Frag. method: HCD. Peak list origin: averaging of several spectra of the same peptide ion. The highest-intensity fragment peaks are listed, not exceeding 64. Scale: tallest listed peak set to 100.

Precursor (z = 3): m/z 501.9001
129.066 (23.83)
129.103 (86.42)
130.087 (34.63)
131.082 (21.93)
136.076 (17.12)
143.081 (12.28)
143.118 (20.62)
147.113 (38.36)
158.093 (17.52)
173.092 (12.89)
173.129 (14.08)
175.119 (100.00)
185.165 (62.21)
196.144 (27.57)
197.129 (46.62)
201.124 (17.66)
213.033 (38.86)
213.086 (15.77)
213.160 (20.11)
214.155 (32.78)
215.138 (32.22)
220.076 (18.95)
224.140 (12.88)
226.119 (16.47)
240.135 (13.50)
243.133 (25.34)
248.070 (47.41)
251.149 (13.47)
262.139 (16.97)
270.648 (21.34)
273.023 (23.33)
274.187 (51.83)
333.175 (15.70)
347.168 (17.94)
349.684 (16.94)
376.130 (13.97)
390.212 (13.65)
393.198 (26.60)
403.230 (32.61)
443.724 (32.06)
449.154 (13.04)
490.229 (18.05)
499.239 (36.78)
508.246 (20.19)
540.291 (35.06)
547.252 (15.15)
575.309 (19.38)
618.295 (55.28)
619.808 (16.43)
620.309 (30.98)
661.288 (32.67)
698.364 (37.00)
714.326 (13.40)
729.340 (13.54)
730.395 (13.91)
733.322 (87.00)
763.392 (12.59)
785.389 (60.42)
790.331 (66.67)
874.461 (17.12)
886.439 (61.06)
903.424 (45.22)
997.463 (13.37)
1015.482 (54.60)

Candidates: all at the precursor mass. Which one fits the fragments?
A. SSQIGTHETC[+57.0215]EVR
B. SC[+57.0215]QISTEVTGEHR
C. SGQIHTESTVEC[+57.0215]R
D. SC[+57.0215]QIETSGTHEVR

Select D (SC[+57.0215]QIETSGTHEVR). Tally of matched b and y ions: 3 for A, 7 for B, 2 for C and 15 for D.

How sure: firm
Assigned peaks: 158.09 is y1-NH3, 175.12 is y1, 220.08 is a2, 248.07 is b2, 270.65 is y4^2+, 274.19 is y2, 349.68 is y6^2+, 376.13 is b3, 393.20 is y7^2+, 403.23 is y3, 443.72 is y8^2+, 499.24 is y9-H2O^2+, 508.25 is y9^2+, 540.29 is y4, 619.81 is y11-H2O^2+, 620.31 is y11-NH3^2+, 698.36 is y6, 785.39 is y7, 886.44 is y8, 997.46 is y9-H2O, 1015.48 is y9